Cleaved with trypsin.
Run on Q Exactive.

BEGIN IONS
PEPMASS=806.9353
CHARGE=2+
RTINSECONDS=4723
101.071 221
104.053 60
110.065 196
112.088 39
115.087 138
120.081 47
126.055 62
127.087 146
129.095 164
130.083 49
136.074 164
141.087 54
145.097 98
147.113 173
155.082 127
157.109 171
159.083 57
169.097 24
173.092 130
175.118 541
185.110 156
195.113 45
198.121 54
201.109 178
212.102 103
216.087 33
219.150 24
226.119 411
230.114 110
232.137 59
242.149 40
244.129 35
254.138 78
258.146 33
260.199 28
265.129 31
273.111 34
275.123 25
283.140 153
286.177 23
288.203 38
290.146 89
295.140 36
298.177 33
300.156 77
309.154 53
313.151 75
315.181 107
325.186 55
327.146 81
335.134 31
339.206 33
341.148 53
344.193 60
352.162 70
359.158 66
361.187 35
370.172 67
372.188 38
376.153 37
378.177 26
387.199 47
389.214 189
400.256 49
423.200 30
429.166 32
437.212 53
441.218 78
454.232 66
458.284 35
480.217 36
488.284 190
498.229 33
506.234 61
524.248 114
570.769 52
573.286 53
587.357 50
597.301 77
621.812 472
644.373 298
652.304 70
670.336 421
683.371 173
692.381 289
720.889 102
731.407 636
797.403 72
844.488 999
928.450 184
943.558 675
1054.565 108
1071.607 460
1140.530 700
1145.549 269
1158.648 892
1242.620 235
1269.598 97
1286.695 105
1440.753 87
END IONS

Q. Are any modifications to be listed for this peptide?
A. No.

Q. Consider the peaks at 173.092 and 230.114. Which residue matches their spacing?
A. Subtraction gives 57.022, which matches the residue mass of glycine (G) (57.021).

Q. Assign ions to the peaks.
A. 844.488 is y8, 1158.648 is y11, 943.558 is y9, 731.407 is y7, 175.118 is y1, 1071.607 is y10, 226.119 is int PQ, 644.373 is y6, 692.381 is y13^2+, 101.071 is immonium Q, 488.284 is y4, 389.214 is y3, 683.371 is y13-18^2+, 157.109 is y1-18, 283.140 is int GPQ, 173.092 is b2, 155.082 is b2-18, 524.248 is b6-18, 230.114 is b3, 1286.695 is y12, 212.102 is b3-18, 720.889 is y14^2+, 145.097 is a2, 290.146 is y2, 1440.753 is y14, 313.151 is int PQS, 652.304 is b7-18, 370.172 is int GPQS, 437.212 is b5-18, 309.154 is b4-18, 587.357 is y5, 112.088 is immonium R-17, 372.188 is y3-17, 295.140 is int PQS-18, 244.129 is int SGV, 258.146 is int LSG

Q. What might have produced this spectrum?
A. TAGPQSQVLSGVVVDR (high)

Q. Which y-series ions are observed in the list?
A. y1, y2, y3, y4, y5, y6, y7, y8, y9, y10, y11, y12, y13 and y14.

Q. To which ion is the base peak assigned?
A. It is y8 at m/z 844.488: the last 8 residues (LSGVVVDR), charge 1+.

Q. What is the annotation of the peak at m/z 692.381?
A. m/z 692.381 corresponds to y13^2+, i.e. the last 13 residues (PQSQVLSGVVVDR), charge 2+.